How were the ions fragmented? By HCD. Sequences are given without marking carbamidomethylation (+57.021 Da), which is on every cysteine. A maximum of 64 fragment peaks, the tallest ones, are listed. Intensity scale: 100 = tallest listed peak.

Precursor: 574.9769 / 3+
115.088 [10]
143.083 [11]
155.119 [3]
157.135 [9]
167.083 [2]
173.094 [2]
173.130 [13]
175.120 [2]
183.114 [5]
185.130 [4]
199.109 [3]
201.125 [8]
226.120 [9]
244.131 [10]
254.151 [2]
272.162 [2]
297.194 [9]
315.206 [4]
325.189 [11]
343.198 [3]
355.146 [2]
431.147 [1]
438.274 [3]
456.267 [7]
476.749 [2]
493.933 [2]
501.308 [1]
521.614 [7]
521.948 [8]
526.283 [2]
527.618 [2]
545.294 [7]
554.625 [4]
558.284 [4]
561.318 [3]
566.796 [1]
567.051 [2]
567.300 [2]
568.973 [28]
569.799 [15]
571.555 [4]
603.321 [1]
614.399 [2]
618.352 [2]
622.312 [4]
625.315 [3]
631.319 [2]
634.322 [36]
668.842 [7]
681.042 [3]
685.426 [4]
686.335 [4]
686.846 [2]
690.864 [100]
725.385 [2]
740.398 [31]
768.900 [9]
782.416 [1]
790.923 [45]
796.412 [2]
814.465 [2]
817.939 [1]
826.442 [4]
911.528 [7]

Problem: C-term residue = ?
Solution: Arginine, written R.

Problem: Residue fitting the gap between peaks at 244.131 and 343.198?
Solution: The match is valine (V): gap 99.067, residue mass 99.068.

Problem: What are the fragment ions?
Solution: 690.864 [y(11)++] | 790.923 [y(13)++] | 634.322 [y(10)++] | 740.398 [y(12)++] | 568.973 [prec-H2O+++] | 569.799 [y(9)++] | 173.130 [internal TV-CO] | 325.189 [b(4)-H2O] | 143.083 [b(2)] | 115.088 [a(2)] | 244.131 [b(3)] | 226.120 [b(3)-H2O] | 201.125 [internal TV] | 183.114 [internal TV-H2O] | 826.442 [y(14)++] | 315.206 [a(4)] | 343.198 [b(4)] | 561.318 [y(4)] | 438.274 [b(5)-H2O] | 625.315 [y(10)-H2O++] | 476.749 [y(7)++] | 175.120 [y(1)] | 526.283 [y(8)++] | 527.618 [y(13)+++] | 173.094 [internal AT] | 272.162 [internal ATV] | 254.151 [internal ATV-H2O] | 493.933 [y(12)+++] | 782.416 [y(13)-NH3++]

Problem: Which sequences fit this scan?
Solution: {"AATVLESVYIDETRR": "near certain"}